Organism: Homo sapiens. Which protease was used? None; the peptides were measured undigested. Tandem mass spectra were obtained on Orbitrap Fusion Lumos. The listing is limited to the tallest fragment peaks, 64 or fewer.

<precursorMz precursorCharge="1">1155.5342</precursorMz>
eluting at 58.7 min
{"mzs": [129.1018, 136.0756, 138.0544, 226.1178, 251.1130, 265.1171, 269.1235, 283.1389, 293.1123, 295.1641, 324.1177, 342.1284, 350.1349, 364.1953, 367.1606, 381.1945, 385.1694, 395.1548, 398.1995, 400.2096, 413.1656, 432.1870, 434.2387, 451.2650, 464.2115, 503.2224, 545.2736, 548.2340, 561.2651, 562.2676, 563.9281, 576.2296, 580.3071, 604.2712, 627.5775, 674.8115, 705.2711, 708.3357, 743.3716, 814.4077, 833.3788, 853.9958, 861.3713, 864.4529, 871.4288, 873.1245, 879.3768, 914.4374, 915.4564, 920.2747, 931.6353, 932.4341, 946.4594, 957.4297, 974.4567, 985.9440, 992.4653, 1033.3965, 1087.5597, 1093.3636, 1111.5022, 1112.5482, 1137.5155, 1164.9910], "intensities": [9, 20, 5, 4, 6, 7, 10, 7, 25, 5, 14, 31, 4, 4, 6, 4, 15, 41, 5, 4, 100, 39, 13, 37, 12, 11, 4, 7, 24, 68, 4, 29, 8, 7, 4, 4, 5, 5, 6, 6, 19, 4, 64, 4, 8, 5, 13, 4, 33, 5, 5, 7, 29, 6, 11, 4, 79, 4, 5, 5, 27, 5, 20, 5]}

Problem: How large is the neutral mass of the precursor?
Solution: Mass (neutral) 1154.527 Da, computed as (m/z − 1.00728) × 1.

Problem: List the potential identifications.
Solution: (pyro)-QETAYERLY
Certainty: near certain
Also possible: none close

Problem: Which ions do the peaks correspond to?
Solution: {"imm Y": 136.08, "int(YE-CO)": 265.12, "int(YE)": 293.11, "y2": 295.16, "b3": 342.13, "a4": 385.17, "b4-H2O": 395.15, "b4": 413.17, "y3": 451.27, "a5": 548.23, "b5": 576.23, "y4": 580.31, "b6": 705.27, "y5": 743.37, "y6": 814.41, "a7": 833.38, "b7": 861.37, "y7": 915.46, "a8": 946.46, "b8-NH3": 957.43, "b8": 974.46, "parent-H2O": 1137.52}

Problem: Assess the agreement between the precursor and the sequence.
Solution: theoretical_mz=1155.5317; error=+2.2 ppm.